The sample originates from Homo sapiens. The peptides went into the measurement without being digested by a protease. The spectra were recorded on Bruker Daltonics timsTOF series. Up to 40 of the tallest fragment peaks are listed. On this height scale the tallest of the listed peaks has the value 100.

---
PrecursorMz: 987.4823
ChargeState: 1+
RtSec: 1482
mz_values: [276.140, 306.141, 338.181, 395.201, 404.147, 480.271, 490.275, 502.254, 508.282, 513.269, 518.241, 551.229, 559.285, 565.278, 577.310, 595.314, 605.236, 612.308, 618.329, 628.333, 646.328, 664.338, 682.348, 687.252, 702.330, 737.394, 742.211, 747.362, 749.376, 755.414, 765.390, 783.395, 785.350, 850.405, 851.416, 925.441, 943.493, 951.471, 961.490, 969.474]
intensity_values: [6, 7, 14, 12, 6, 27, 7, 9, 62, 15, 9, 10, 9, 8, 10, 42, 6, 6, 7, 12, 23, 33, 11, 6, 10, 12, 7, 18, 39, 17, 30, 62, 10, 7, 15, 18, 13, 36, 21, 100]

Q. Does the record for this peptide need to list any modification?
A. Nope.

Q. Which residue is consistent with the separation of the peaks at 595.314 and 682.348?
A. The spacing comes out at 87.034. That corresponds to serine (S), residue mass 87.032.

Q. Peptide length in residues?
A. Residues: 9.

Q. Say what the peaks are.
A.
  306.141 y2 +TW
  749.376 y7
  850.405 y8 +T
  338.181 b3 +HTV
  395.201 b4 +G
  508.282 b5 +L
  595.314 b6 +S
  682.348 b7 +S
  783.395 b8 +T
  490.275 b5-H2O
  577.310 b6-H2O
  664.338 b7-H2O
  765.390 b8-H2O
  969.474 precursor-H2O

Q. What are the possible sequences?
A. HTVGLSSTW - confident

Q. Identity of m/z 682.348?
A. For m/z 682.348, the assignment is b7: the first 7 residues (HTVGLSS), charge 1+.

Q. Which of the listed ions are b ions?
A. b3, b4, b5, b6, b7 and b8.

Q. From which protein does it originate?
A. 5' exonuclease Apollo (DCLRE1B, Q9H816), residues 36 to 44.

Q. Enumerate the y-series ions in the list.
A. y2, y7 and y8.